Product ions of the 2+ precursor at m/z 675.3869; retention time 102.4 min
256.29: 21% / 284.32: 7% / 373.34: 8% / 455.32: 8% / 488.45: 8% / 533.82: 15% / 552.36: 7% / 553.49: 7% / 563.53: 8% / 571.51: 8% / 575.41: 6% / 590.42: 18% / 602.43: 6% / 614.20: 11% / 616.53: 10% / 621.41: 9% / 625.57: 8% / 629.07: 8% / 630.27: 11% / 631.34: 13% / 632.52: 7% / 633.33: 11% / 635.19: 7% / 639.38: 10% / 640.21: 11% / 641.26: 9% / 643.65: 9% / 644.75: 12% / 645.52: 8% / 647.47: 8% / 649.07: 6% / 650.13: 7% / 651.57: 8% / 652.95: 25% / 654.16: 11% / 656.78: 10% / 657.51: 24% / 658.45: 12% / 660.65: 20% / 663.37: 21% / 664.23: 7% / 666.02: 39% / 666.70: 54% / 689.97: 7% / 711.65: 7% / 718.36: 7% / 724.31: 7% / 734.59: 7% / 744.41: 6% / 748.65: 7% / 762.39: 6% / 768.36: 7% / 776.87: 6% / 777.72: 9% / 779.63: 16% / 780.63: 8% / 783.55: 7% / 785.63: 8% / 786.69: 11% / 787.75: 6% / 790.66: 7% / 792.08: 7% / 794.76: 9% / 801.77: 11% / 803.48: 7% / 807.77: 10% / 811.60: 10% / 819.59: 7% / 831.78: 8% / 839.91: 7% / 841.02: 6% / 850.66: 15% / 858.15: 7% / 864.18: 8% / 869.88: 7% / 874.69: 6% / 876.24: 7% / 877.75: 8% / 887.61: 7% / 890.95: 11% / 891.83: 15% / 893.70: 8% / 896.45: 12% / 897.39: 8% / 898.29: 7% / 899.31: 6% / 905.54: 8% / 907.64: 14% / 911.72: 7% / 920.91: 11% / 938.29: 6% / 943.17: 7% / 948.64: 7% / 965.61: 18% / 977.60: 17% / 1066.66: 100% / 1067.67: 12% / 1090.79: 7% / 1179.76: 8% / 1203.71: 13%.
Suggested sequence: [+57.0215]-LLTDAYKDLLK (80%) / something unlisted (20%)
Neutral mass: 1348.759 Da
Fragment matches: y3+ 373.34, y4+ 488.45, y5+ 616.53, y6+ 779.63, y7+ 850.66, y8+ 965.61, y9+ 1066.66, y10+ 1179.76, y10++ 590.42, b2+ 284.32, b5+ 571.51, b6+ 734.59, b8+ 977.60, b9+ 1090.79, b10+ 1203.71, y8-NH3+ 948.64, a2+ 256.29, parent-H2O++ 666.70, y6+ 13C 780.63, y9+ 13C 1067.67

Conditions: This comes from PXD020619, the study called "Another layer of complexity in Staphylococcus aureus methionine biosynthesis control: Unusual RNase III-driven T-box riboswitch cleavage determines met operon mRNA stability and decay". The analysed material came from Staphylococcus aureus subsp. aureus str. Newman. The sample: strain: Newman; material: cells; medium: chemically defined medium without methionine; treatment: methionine addition after methionine deprivation; dose: 10 mM methionine; time: 60 min after methionine addition; method: Orbitrap Elite, label-free. Cleaved with trypsin. Fragmentation used: CID. The fragment scans are low resolution (about ±0.5 m/z).